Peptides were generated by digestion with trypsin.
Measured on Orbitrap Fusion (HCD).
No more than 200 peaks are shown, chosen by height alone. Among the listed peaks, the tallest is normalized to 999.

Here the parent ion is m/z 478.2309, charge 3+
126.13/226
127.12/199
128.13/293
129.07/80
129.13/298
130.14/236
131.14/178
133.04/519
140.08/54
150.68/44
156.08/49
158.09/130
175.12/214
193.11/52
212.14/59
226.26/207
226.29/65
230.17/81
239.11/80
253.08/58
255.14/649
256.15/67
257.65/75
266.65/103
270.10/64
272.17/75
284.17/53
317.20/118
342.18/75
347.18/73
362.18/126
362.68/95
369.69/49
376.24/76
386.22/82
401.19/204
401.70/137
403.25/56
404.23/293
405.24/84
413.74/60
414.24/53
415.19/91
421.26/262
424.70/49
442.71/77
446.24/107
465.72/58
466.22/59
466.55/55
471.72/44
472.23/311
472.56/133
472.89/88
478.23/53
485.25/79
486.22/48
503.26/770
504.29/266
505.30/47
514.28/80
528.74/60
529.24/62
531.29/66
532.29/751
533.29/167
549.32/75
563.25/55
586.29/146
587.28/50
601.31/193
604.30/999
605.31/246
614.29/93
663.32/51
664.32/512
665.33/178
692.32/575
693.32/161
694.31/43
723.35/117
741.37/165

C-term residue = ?
The residue is arginine (R).

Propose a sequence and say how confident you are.
(tmt)-SSQC(cam)HTGSSPR (confidence 99%)

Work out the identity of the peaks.
604.30,y6
503.26,y5
532.29,b3
255.14,y2-17
692.32,b4
133.04,C(cam) immonium
664.32,a4
472.23,p-18(3+)
129.13,reporter
128.13,reporter
404.23,b2
605.31,y6 13C
130.14,reporter
126.13,reporter
175.12,y1
127.12,reporter
131.14,reporter
665.33,a4 13C
533.29,b3 13C
741.37,y7
693.32,b4 13C
586.29,y6-18
472.56,p-18(3+) 13C
158.09,y1-17
362.18,y7-18(2+)
317.20,b1
723.35,y7-18
446.24,y4
362.68,y7-18(2+) 13C
415.19,b5(2+)
472.89,p-18(3+) 13C2
405.24,b2 13C
386.22,b2-18
230.17,tag ion
239.11,int. HT
514.28,b3-18
485.25,y5-18
376.24,a2
272.17,y2
342.18,y3-17
256.15,y2-17 13C
529.24,b8-18(2+) 13C
528.74,b8-18(2+)
466.22,b6(2+) 13C
465.72,b6(2+)
478.23,p(3+)
486.22,y5-17